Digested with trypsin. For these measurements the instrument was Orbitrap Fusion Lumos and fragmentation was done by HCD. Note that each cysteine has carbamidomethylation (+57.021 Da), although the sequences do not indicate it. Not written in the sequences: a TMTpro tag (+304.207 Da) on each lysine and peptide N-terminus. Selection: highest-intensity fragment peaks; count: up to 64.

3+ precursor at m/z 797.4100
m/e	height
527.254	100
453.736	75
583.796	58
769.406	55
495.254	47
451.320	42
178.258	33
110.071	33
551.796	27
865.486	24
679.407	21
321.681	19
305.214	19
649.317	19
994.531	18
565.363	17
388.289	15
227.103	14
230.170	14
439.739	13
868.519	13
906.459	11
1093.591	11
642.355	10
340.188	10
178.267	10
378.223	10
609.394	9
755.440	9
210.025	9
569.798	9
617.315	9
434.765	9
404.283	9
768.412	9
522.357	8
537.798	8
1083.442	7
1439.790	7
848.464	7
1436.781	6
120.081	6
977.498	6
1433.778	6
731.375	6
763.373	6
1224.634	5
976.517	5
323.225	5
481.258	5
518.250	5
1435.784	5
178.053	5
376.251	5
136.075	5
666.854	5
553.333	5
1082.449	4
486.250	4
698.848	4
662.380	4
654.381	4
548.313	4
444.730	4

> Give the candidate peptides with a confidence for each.
- TFTDHM[+15.9949]LMVEWNNK	99%

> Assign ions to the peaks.
y1 at 451.320 | y2 at 565.363 | y3 at 679.407 | y4 at 865.486 | y5 at 994.531 | y6 at 1093.591 | y7 at 1224.634 | b2 at 553.333 | b3 at 654.381 | b4 at 769.406 | b5 at 906.459 | b5++ at 453.736 | b6++ at 527.254 | b7++ at 583.796 | b8++ at 649.317 | b9++ at 698.848 | b10++ at 763.373 | y3-NH3 at 662.380 | y4-NH3 at 848.464 | y5-H2O at 976.517 | y5-NH3 at 977.498 | b5-H2O++ at 444.730 | b6-H2O++ at 518.250 | immonium H at 110.071 | immonium F at 120.081 | whole tag at 305.214

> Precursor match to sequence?
Theory gives m/z 797.4091; the error is then +1.1 ppm.